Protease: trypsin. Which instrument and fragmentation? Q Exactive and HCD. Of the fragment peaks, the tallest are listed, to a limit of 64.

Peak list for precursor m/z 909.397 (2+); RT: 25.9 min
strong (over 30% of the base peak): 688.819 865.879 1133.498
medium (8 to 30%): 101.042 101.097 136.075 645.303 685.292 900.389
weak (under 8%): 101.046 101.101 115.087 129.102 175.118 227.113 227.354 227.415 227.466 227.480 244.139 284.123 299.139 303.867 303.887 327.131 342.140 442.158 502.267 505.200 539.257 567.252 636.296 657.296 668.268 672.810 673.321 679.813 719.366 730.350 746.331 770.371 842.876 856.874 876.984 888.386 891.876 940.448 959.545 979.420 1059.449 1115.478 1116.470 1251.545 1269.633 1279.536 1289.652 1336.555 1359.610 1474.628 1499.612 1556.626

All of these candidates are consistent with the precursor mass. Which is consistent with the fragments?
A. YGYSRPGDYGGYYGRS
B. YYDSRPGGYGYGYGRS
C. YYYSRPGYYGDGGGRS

The answer is B. Ion matches (b and y): 7 for A, 17 for B and 5 for C.

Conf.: 0.99
Annotated peaks:
136.075  Y immonium
244.139  y2-H2O+
299.139  a2+
327.131  b2+
442.158  b3+
539.257  y5+
567.252  y11++
636.296  y12-H2O++
645.303  y12++
657.296  a5+
668.268  b5-NH3+
679.813  y13-H2O++
685.292  b5+
688.819  y13++
746.331  y14++
856.874  b15++
900.389  prec-H2O++
979.420  y9+
1059.449  b9+
1115.478  y11-H2O+
1116.470  b10+
1133.498  y11+
1251.545  a11+
1279.536  b11+
1336.555  b12+
1359.610  y13-NH3+
1474.628  y14-NH3+
1499.612  b13+
1556.626  b14+